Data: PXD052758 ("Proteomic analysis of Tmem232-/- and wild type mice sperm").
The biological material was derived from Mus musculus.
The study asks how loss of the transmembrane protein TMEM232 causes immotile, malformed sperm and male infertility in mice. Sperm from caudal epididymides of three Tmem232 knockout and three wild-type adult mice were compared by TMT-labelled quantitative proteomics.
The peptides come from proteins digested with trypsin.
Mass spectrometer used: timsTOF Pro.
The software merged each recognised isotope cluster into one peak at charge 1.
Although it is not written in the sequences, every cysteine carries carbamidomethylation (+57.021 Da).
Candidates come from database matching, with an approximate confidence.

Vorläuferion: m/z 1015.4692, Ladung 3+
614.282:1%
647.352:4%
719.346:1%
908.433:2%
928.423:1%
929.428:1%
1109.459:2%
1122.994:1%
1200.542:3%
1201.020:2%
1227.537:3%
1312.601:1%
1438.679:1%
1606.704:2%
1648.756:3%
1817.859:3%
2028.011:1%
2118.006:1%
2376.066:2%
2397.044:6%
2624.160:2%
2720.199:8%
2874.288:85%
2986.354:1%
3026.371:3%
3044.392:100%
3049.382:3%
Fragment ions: no assignments
Sequence: unassigned
Neutral mass: 3043.386 Da